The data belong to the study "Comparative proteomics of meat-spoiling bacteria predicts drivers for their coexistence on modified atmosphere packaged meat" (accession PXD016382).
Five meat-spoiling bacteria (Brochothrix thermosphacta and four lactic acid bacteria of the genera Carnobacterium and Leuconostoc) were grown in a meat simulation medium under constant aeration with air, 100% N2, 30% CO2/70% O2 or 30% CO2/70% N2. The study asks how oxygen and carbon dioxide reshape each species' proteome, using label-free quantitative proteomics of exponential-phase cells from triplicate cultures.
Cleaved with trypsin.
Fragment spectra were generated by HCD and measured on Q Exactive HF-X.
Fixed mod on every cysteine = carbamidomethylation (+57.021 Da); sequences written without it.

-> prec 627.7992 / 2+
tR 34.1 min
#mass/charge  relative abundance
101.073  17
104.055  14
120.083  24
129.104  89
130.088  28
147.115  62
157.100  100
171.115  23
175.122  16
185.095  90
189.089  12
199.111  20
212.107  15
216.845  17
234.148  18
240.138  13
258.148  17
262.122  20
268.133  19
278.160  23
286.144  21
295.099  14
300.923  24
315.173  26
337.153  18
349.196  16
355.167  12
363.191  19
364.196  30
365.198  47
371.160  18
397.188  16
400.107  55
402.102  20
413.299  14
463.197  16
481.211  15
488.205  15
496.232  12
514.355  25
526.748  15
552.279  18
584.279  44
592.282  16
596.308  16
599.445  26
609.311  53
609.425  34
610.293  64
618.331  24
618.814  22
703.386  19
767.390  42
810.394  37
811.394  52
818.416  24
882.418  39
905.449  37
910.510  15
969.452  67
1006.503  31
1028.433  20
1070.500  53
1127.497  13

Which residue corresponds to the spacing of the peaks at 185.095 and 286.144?
The difference is 101.049, which corresponds to threonine (T), residue mass 101.048.

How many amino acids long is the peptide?
The peptide is 12 residues long.

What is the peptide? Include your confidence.
SPTSDGTLM(ox)AMK, 98%

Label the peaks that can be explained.
157.100	a2+
185.095	b2+
129.104	y1-H2O+
969.452	y9+
147.115	y1+
609.311	y5+
1070.500	y10+
584.279	y11++
767.390	y7+
882.418	y8+
905.449	y9-CH4SO+
1006.503	y10-CH4SO+
130.088	y1-NH3+
818.416	y8-CH4SO+
278.160	y2+
286.144	b3+
268.133	b3-H2O+
703.386	y7-CH4SO+
552.279	y11-CH4SO++
258.148	a3+
349.196	y3+
526.748	y10-H2O++
488.205	b5+
104.055	M immonium
496.232	y4+
355.167	b4-H2O+

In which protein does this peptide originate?
Cysteine desulfurase (CNY62_09260, A0A1D2KXT7, Brochothrix thermosphacta), residues 326 to 337; it is shared, with other genes numbering 1.

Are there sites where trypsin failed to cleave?
Count: 0.

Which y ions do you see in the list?
y1, y2, y3, y4, y5, y7, y8, y9, y10 and y11.